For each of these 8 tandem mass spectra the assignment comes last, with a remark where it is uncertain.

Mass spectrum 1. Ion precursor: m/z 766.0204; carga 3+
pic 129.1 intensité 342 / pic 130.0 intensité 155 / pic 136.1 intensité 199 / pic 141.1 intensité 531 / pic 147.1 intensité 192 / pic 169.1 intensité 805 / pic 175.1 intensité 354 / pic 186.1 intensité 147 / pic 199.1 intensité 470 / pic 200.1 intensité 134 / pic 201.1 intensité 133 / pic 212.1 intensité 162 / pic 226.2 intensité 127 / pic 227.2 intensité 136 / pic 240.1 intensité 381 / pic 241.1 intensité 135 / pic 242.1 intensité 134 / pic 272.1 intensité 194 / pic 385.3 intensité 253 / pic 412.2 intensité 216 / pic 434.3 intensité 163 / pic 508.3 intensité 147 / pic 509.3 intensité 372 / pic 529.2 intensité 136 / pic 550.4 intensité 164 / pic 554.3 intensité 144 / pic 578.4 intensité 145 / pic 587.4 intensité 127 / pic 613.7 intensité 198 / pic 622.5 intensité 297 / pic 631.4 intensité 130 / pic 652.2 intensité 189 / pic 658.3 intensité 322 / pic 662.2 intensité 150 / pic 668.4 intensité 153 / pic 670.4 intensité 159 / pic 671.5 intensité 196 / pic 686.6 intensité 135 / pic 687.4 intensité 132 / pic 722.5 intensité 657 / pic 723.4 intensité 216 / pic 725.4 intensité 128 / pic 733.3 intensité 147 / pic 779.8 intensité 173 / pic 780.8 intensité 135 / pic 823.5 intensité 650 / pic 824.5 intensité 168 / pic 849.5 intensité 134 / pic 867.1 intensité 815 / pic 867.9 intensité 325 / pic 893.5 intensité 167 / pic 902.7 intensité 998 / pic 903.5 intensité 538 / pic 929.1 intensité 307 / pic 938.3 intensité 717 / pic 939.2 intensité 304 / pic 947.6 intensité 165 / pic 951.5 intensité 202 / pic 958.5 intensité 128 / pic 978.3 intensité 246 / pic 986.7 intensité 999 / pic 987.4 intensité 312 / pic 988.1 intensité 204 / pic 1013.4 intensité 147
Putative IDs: {"LLPAASSDAES(ph)GTGSSDREPIR": "very weak, 35%", "LLPAASSDAESGT(ph)GSSDREPIR": "very weak, 20%", "LLPAASSDAESGTGSS(ph)DREPIR": "very weak, 20%", "LLPAASSDAESGTGS(ph)SDREPIR": "very weak, 20%"}
Organism: Mus musculus; Observed mass: 2295.039 Da
Fragment matches (top candidate): y(1) = 175.1, y(3) = 385.3, y(5) = 670.4, y(12) 2+ = 671.5, y(18) 2+ = 951.5, b(2) = 227.2, y(16)-H3PO4 2+ = 823.5, y(17)-H3PO4 2+ = 867.1, y(18)-H3PO4 2+ = 902.7, b(19)-H2O 2+ = 947.6, a(2) = 199.1, y(12)-H3PO4 2+ or b(7)-H2O = 622.5, y(19) 3+ or y(20)-H3PO4 3+ = 658.3, y(14)-H3PO4 2+ or y(21)-H2O 3+ = 722.5, y(20)-H3PO4 2+ or y(19) 2+ = 986.7

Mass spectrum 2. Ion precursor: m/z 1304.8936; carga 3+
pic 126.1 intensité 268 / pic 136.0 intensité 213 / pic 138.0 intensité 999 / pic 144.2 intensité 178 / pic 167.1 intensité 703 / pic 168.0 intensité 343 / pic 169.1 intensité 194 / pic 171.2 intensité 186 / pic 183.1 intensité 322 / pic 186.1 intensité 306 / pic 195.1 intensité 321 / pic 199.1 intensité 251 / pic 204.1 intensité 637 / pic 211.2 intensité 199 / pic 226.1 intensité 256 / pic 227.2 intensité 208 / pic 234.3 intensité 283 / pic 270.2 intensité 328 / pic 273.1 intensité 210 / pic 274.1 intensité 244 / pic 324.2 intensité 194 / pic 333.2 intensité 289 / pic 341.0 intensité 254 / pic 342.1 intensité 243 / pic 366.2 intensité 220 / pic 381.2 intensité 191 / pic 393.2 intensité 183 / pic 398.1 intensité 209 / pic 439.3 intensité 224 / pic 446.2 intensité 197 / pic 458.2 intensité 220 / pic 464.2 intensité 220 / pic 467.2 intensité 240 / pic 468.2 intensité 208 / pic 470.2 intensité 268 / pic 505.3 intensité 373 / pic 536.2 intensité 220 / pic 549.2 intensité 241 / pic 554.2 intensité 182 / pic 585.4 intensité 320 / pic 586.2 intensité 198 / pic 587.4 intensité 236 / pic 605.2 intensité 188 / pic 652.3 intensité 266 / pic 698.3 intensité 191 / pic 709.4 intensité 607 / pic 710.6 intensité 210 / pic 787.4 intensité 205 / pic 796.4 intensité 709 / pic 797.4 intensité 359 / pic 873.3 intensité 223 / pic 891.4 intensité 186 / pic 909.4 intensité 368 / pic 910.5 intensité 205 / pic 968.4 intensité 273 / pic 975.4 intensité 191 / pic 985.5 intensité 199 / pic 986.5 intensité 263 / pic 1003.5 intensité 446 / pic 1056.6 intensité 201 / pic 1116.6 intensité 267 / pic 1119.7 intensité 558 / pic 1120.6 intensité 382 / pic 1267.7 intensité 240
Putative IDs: unidentified
Observed mass: 3911.659 Da

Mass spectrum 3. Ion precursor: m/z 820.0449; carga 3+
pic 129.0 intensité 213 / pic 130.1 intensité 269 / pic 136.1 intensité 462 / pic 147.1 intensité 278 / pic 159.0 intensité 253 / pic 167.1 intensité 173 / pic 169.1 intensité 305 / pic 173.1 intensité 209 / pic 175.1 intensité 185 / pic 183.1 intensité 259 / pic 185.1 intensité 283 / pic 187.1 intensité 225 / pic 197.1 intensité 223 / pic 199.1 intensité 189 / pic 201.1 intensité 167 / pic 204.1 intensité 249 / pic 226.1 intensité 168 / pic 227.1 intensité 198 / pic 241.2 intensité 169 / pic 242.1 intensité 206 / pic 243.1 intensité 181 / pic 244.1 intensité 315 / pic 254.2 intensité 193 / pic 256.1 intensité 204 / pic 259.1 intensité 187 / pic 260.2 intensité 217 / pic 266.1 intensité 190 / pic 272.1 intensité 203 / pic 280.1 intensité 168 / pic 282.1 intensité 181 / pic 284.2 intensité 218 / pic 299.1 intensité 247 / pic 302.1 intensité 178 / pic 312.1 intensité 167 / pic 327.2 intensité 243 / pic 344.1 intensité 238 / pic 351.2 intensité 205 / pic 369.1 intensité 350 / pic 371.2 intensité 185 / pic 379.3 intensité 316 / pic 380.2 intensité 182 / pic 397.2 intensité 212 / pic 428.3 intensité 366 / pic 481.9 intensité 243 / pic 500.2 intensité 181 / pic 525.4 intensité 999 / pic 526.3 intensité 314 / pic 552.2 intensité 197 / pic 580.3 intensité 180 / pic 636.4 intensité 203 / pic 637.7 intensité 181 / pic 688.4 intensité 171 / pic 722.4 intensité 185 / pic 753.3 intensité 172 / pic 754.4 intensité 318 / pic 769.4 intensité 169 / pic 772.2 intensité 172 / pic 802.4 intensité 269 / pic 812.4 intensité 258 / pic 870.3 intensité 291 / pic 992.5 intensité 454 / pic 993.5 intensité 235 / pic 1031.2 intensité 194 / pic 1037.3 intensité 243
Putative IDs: {"SPSDISSDVSIQMT(ph)QNYPPAIK": "very weak, 30%", "SPSDISSDVS(ph)IQMTQNYPPAIK": "very weak, 15%", "S(ph)PSDISSDVSIQMTQNYPPAIK": "very weak, 15%", "SPSDISS(ph)DVSIQMTQNYPPAIK": "very weak, 10%", "something unlisted": "very weak, 30%"}
Observed mass: 2457.113 Da
Fragment matches (top candidate): y(1) = 147.1, y(2) = 260.2, y(4) = 428.3, y(5) = 525.4, y(6) = 688.4, y(7) = 802.4, b(2) = 185.1, b(3) = 272.1, b(5) = 500.2, y(1)-NH3 = 130.1, b(2)-H2O = 167.1, b(4)-H2O = 369.1, a(3) = 244.1, Y immonium = 136.1, y(5) isotope = 526.3

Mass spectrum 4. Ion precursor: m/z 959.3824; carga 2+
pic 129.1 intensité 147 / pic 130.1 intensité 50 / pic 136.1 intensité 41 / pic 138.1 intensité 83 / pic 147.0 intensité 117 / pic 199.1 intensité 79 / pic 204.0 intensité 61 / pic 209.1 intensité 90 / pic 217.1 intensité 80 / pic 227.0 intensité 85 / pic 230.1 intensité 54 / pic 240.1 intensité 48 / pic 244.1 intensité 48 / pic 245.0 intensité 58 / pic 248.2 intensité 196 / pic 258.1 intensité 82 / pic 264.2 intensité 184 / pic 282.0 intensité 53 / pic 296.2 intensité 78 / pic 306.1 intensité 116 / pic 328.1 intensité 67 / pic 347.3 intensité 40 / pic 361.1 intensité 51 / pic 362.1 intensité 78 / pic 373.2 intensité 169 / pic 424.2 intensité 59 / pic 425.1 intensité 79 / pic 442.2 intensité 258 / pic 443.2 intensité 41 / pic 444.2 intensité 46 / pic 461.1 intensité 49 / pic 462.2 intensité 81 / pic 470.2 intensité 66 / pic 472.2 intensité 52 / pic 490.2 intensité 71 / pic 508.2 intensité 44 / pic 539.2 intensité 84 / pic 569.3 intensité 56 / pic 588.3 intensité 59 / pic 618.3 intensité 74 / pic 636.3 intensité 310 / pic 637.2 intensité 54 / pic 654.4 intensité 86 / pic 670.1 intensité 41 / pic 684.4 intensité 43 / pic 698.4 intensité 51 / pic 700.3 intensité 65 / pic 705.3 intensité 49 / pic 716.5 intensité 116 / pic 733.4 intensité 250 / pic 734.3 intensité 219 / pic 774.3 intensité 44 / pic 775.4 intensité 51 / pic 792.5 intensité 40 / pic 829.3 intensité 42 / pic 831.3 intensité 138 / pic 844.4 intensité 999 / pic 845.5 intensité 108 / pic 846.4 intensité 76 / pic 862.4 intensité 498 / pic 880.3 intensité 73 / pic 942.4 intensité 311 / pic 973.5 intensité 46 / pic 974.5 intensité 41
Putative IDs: unassigned
Observed mass: 1916.750 Da

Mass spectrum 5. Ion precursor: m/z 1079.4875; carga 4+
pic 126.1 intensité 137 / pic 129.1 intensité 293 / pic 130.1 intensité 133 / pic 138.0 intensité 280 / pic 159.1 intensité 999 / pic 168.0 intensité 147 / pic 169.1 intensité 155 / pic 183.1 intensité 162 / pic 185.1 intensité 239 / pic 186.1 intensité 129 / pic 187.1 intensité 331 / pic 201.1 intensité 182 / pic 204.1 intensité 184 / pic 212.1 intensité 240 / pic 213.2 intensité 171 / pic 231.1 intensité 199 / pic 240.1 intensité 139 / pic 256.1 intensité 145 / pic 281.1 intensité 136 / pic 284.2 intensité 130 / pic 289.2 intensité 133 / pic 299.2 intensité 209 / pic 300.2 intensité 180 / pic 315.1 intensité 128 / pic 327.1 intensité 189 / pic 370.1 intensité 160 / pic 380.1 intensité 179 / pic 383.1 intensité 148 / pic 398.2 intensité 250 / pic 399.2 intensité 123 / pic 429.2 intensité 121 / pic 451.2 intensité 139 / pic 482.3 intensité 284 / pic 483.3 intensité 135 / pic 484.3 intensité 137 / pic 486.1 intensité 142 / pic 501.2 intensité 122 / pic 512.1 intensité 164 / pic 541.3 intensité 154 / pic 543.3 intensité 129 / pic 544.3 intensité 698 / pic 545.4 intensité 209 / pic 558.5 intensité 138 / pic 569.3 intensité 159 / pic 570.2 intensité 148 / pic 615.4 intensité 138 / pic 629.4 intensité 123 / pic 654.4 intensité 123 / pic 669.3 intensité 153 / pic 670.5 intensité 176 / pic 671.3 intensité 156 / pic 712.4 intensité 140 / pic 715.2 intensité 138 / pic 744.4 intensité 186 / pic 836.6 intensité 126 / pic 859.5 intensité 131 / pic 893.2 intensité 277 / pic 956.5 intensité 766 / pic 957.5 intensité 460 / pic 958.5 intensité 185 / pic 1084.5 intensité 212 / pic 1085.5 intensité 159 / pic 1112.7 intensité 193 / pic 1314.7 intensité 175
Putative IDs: unassigned
Observed mass: 4313.921 Da

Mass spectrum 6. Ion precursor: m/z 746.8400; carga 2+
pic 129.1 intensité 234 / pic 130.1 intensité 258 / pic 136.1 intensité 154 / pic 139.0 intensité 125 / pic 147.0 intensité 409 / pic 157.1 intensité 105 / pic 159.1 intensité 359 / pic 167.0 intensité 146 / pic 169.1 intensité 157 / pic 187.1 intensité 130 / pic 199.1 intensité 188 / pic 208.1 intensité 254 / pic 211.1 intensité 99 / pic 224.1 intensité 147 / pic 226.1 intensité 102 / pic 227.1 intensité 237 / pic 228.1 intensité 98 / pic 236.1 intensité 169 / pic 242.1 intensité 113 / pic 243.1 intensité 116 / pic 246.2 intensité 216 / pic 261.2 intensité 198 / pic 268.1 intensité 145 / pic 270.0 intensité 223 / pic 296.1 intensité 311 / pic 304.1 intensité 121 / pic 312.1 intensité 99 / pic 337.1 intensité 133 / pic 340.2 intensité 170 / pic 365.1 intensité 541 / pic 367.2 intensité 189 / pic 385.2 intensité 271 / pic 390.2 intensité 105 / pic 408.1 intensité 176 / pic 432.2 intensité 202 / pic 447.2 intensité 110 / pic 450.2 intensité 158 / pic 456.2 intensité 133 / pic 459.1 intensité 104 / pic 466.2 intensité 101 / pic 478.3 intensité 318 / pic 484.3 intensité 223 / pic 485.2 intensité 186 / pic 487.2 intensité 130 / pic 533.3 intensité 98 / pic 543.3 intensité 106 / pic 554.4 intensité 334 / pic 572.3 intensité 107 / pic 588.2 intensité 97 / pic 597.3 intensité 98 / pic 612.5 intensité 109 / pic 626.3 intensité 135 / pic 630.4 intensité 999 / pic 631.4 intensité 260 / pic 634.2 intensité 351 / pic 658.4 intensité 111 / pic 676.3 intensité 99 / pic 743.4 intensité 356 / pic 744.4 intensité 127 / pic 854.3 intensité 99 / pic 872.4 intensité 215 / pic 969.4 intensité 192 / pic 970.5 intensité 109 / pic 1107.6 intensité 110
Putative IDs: {"(pyro)-QGTSS(ph)PELPTWVK": "strong, 90%", "(pyro)-QGTS(ph)SPELPTWVK": "very weak, 5%"}
Molecular formula: C64H98N15O24P; Backbone bonds with an ion: 10 of 12; Organism: Mus musculus; Observed mass: 1491.665 Da; Order not shown by the fragments: Q1-G2, S4-S5
Fragment matches (top candidate): y(1) = 147.0, y(2) = 246.2, y(3) = 432.2, y(4) = 533.3, y(5) = 630.4, y(6) = 743.4, y(7) = 872.4, y(8) = 969.4, y(10) 2+ = 612.5, b(2) = 169.1, b(3) = 270.0, y(1)-H2O = 129.1, y(1)-NH3 = 130.1, a(3) = 242.1, W immonium = 159.1, y(5) isotope = 631.4, y(6) isotope = 744.4, y(8) isotope = 970.5

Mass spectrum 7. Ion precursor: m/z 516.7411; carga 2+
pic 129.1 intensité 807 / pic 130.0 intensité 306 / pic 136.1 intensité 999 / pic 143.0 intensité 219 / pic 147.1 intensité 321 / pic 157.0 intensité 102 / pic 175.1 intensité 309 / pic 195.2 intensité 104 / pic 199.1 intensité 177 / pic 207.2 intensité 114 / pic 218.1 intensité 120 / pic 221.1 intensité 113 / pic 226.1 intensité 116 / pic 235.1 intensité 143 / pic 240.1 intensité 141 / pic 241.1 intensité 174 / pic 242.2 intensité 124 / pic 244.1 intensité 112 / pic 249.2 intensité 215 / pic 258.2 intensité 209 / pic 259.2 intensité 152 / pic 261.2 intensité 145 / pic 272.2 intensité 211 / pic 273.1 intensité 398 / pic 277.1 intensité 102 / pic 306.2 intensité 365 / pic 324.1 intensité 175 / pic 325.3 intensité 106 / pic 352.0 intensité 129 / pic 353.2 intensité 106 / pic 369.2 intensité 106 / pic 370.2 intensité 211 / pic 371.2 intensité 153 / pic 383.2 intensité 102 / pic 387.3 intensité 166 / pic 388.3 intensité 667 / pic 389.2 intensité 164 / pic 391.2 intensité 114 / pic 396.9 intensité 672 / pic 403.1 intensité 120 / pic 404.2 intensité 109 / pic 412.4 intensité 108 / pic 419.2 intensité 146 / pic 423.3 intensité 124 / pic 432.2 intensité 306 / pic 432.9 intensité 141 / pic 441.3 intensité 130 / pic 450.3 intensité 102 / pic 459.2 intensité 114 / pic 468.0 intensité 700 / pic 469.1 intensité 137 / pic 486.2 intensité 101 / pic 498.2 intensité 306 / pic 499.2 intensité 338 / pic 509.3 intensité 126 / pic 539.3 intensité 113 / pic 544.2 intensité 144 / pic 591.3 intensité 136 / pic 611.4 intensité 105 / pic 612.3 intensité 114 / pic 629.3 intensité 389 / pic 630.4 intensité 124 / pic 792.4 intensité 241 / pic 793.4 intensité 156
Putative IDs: {"AAYLKDGS(ph)K": "very strong, 99%"}
Molecular formula: C42H70N11O17P; Backbone bonds with an ion: 5 of 8; Organism: Mus musculus; Observed mass: 1031.468 Da; Order not shown by the fragments: D6-S8
Fragment matches: y(1) = 147.1, y(4) = 486.2, b(2) = 143.0, b(3) = 306.2, b(4) = 419.2, y(1)-H2O = 129.1, y(3)-H3PO4 = 273.1, y(4)-H3PO4 = 388.3, y(6)-H3PO4 = 629.3, y(7)-H3PO4 = 792.4, y(7)-H3PO4 2+ = 396.9, y(8)-H3PO4 2+ = 432.2, prec-H3PO4 2+ = 468.0, Y immonium = 136.1, y(4)-H3PO4 isotope = 389.2, y(6)-H3PO4 isotope = 630.4, y(7)-H3PO4 isotope = 793.4

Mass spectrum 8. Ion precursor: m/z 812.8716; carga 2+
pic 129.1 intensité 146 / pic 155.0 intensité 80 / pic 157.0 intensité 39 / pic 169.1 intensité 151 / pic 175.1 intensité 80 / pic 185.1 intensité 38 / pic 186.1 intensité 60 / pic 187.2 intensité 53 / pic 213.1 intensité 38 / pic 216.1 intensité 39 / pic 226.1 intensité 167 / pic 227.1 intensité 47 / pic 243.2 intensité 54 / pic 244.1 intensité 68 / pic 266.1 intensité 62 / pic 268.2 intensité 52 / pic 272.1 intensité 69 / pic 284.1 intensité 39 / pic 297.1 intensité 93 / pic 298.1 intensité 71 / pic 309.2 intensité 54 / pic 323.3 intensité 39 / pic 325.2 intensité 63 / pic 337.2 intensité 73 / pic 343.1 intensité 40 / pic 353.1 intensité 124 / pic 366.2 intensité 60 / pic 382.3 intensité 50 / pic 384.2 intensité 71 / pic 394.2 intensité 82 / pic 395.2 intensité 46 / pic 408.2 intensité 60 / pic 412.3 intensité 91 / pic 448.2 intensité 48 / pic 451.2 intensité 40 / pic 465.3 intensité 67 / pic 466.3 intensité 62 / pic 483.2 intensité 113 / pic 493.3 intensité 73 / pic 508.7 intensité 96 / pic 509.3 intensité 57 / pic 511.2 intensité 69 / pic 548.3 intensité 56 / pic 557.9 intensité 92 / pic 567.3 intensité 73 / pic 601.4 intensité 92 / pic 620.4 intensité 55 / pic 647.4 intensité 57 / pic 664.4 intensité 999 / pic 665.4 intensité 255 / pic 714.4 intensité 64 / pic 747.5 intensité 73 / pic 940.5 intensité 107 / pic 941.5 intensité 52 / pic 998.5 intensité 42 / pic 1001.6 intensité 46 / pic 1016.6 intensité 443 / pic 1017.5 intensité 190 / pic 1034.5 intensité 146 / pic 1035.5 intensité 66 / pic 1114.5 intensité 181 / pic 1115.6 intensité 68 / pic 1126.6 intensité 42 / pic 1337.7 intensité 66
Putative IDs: {"GEGPAVPGDT(ph)PPPTPR": "very strong, 99%"}
Molecular formula: C67H106N19O26P; Backbone bonds with an ion: 7 of 15; Organism: Mus musculus; Observed mass: 1623.729 Da; Order not shown by the fragments: G1-G3, P4-A5, P7-T10, P12-T14
Fragment matches: y(1) = 175.1, y(2) = 272.1, y(5) = 567.3, y(6) = 664.4, y(10) = 1114.5, y(10) 2+ = 557.9, b(3) = 244.1, b(5) = 412.3, b(6) = 511.2, y(7)-H3PO4 = 747.5, y(10)-H3PO4 = 1016.6, b(2)-H2O = 169.1, b(3)-H2O = 226.1, b(4)-H2O = 323.3, b(5)-H2O = 394.2, b(6)-H2O = 493.3, a(3) = 216.1, a(5) = 384.2, a(6) = 483.2

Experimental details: The origin of the sample is Mus musculus. Acquired on Orbitrap Fusion Lumos. Fragment tolerance: 0.5 m/z.